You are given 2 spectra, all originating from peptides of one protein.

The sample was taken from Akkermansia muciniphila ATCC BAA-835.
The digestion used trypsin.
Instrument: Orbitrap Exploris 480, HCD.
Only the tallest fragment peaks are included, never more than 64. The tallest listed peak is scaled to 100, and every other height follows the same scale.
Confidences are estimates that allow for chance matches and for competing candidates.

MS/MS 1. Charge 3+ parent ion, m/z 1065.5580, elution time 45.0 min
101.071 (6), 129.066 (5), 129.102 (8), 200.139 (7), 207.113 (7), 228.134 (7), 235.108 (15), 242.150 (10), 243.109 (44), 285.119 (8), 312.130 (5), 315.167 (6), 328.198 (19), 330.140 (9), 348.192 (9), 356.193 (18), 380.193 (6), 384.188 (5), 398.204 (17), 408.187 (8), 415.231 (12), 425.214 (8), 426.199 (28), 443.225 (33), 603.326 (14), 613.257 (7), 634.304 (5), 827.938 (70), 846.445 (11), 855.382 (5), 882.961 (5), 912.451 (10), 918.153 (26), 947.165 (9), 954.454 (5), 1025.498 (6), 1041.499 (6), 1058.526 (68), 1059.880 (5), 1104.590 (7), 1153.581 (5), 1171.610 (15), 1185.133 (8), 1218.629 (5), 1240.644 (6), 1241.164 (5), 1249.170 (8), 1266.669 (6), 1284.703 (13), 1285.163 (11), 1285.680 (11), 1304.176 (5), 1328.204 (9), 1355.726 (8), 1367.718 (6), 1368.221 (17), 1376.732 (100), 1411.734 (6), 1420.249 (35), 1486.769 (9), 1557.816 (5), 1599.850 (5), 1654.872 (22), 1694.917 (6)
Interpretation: GANLSPSAQNDLEVAKIMALIPDKDWNGVK 99%
Fragment matches: 101.071 a2+, 129.066 b2+, 129.102 y1-H2O+, 200.139 internal-AK, 228.134 internal-NL, 243.109 b3+, 315.167 internal-NLS, 328.198 a4+, 356.193 b4+, 384.188 internal-PSAQ, 415.231 a5+, 425.214 b5-H2O+, 426.199 b5-NH3+, 443.225 b5+, 603.326 y5+, 613.257 internal-PSAQND, 846.445 y7+, 1041.499 y9-NH3+, 1058.526 y9+, 1059.880 precursor-NH3+++, 1171.610 y10+, 1185.133 y21++, 1240.644 y22-NH3++, 1249.170 y22++, 1266.669 y11-H2O+, 1284.703 y11+, 1328.204 y24++, 1355.726 y12+, 1367.718 y25-H2O++, 1368.221 y25-NH3++, 1376.732 y25++, 1411.734 y26-NH3++, 1420.249 y26++, 1486.769 y13+, 1599.850 y14+
Another precursor seems to contribute: SFIQPPLENPFLISEAEAK, 2+, precursor 1065.55. Ions: 235.108 b2+, 348.192 b3+, 634.304 y6+, 1104.590 y10+, 1218.629 y11+, 1557.816 y14+, 1654.872 y15+

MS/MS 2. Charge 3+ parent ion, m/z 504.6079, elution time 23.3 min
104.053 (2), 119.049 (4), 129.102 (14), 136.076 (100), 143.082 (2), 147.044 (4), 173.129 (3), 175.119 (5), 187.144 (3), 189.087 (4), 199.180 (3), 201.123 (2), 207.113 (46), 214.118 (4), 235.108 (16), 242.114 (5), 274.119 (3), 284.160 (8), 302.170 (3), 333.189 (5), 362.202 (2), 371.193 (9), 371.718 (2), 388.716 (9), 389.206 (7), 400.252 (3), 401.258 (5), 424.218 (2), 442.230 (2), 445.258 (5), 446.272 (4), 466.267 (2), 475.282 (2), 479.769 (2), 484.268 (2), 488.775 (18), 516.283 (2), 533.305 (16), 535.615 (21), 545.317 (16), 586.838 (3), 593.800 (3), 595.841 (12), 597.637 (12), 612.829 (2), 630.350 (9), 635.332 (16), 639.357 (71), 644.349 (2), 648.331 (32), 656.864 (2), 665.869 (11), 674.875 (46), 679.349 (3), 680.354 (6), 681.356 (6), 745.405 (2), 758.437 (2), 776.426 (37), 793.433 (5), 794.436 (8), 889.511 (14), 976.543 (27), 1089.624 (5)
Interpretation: YASTLSIKDSLSAR 99%
Fragment matches: 136.076 imm Y, 173.129 internal-LS-CO, 175.119 y1+, 189.087 internal-ST, 201.123 internal-LS, 207.113 a2+, 235.108 b2+, 284.160 internal-STL-H2O, 302.170 internal-STL, 333.189 y3+, 388.716 y7++, 389.206 internal-STLS, 445.258 y8++, 446.272 y4+, 479.769 y9-H2O++, 488.775 y9++, 516.283 y5-NH3+, 533.305 y5+, 545.317 y10++, 586.838 y11-H2O++, 595.841 y11++, 630.350 y12-H2O++, 639.357 y12++, 648.331 y6+, 665.869 y13-H2O++, 674.875 y13++, 776.426 y7+, 889.511 y8+, 976.543 y9+, 1089.624 y10+

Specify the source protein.
Tetratricopeptide repeat protein (Amuc_0543, B2UP11).

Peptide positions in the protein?
YASTLSIKDSLSAR (106-119), GANLSPSAQNDLEVAKIMALIPDKDWNGVK (148-177).

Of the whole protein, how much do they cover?
In residues: 44 of 340, or 13%.